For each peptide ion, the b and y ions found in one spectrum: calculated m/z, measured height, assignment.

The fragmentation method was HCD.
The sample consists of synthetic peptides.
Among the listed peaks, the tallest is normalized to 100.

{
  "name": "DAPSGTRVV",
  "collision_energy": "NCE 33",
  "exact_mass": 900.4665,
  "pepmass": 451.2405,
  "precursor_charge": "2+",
  "ions": [[187.071, 6, "b2"], [358.208, 57, "y7(2+)"], [474.303, 3, "y4"], [531.325, 34, "y5"], [618.357, 100, "y6"], [715.410, 32, "y7"]]
}

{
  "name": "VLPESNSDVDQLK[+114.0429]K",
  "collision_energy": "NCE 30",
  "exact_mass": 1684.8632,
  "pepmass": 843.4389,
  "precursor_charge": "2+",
  "ions": [[213.160, 5, "b2"], [389.251, 11, "y2"], [502.335, 5, "y3"], [624.315, 2, "y10(2+)"], [630.393, 5, "y4"], [688.836, 1, "y11(2+)"], [737.363, 100, "y12(2+)"], [745.420, 9, "y5"], [793.905, 5, "y13(2+)"], [844.489, 6, "y6"], [959.516, 5, "y7"], [1046.548, 7, "y8"], [1160.591, 5, "y9"], [1247.623, 14, "y10"], [1376.665, 4, "y11"], [1473.718, 10, "y12"]]
}

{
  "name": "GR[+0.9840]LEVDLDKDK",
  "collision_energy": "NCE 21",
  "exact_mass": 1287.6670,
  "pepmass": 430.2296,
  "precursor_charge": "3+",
  "ions": [[147.113, 2, "y1"], [215.114, 5, "b2"], [309.676, 3, "y5(2+)"], [328.198, 1, "b3"], [367.190, 2, "y6(2+)"], [390.235, 1, "y3"], [416.724, 8, "y7(2+)"], [481.245, 26, "y8(2+)"], [505.262, 2, "y4"], [537.787, 100, "y9(2+)"], [618.346, 2, "y5"], [733.373, 3, "y6"], [832.441, 5, "y7"]]
}

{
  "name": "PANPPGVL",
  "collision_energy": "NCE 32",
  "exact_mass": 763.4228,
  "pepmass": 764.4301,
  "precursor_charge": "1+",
  "ions": [[169.097, 3, "b2"], [283.140, 9, "b3"], [380.193, 10, "b4"], [385.245, 12, "y4"], [482.297, 100, "y5"], [596.340, 4, "y6"], [633.336, 5, "b7"]]
}

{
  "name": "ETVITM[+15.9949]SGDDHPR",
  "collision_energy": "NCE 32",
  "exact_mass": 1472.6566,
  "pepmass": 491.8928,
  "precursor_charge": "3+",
  "ions": [[175.119, 9, "y1"], [231.098, 11, "b2"], [262.632, 2, "y4(2+)"], [272.172, 45, "y2"], [320.146, 3, "y5(2+)"], [330.166, 2, "b3"], [348.657, 5, "y6(2+)"], [392.173, 19, "y7(2+)"], [409.231, 42, "y3"], [465.690, 34, "y8(2+)"], [516.214, 85, "y9(2+)"], [524.258, 18, "y4"], [572.756, 19, "y10(2+)"], [622.290, 3, "y11(2+)"], [639.284, 8, "y5"], [696.306, 29, "y6"], [783.338, 100, "y7"], [930.373, 14, "y8"], [1031.421, 13, "y9"]]
}

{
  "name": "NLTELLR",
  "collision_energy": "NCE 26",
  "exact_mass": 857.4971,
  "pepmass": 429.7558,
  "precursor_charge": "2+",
  "ions": [[175.119, 5, "y1"], [228.134, 13, "b2"], [288.203, 4, "y2"], [316.192, 3, "y5(2+)"], [329.182, 2, "b3"], [372.734, 1, "y6(2+)"], [401.287, 10, "y3"], [530.330, 20, "y4"], [631.377, 100, "y5"], [744.461, 4, "y6"]]
}

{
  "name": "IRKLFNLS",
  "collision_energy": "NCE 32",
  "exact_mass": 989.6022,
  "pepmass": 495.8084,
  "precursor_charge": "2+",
  "ions": [[106.050, 51, "y1"], [219.134, 30, "y2"], [270.192, 13, "b2"], [329.724, 8, "b5(2+)"], [386.745, 17, "b6(2+)"], [443.287, 47, "b7(2+)"], [511.371, 15, "b4"], [658.440, 34, "b5"], [772.483, 100, "b6"]]
}